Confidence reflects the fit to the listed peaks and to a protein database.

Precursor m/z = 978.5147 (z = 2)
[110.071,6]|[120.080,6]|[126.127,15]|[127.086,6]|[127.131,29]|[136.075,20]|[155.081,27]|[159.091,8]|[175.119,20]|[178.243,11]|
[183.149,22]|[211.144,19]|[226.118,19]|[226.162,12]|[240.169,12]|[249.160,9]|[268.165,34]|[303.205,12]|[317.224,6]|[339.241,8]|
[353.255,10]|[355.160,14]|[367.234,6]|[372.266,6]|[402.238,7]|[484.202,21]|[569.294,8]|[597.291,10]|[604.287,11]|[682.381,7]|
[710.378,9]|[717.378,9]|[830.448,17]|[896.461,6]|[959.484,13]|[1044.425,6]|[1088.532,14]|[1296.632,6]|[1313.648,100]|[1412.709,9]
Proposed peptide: YLGPLVPQEELLWQDR
ID confidence: firm
Modified residues: none
Elemental formula: C91H138N22O26
Calculated monoisotopic mass: 1955.0153 Da
Precursor mass error: -0.2 ppm
Backbone bonds with an ion: 7 of 15
From protein: Catalase-peroxidase (katG, A0AA45LF48)
Interpreted peaks:
[110.071,6] <unassigned>|[120.080,6] <unassigned>|[126.127,15] <unassigned>|[127.086,6] <unassigned>|[127.131,29] <unassigned>|[136.075,20] <Y immonium>|[155.081,27] <unassigned>|[159.091,8] <W immonium>|[175.119,20] <y1>|[178.243,11] <unassigned>|
[183.149,22] <unassigned>|[211.144,19] <unassigned>|[226.118,19] <unassigned>|[226.162,12] <unassigned>|[240.169,12] <unassigned>|[249.160,9] <a2>|[268.165,34] <int. LGP>|[303.205,12] <unassigned>|[317.224,6] <unassigned>|[339.241,8] <unassigned>|
[353.255,10] <unassigned>|[355.160,14] <int. PQE>|[367.234,6] <int. GPLV>|[372.266,6] <unassigned>|[402.238,7] <unassigned>|[484.202,21] <int. PQEE>|[569.294,8] <unassigned>|[597.291,10] <int. PQEEL>|[604.287,11] <y4>|[682.381,7] <unassigned>|
[710.378,9] <unassigned>|[717.378,9] <unassigned>|[830.448,17] <y6>|[896.461,6] <unassigned>|[959.484,13] <y7>|[1044.425,6] <unassigned>|[1088.532,14] <y8>|[1296.632,6] <y10-NH3>|[1313.648,100] <y10>|[1412.709,9] <y11>

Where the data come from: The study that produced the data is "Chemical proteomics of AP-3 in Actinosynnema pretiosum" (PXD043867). Species sampled: Actinosynnema pretiosum. Sample conditions: strain: ATCC 31280; material: mycelium cell lysate; genotype: wild type; extract: photoaffinity probe pull-down, streptavidin enrichment; tmt mix: dead-YNE control probe (126) and QG-YNE AP-3 probe (127). Proteins were cut into peptides with trypsin. Fragmentation by HCD; spectra measured on Orbitrap Fusion Lumos.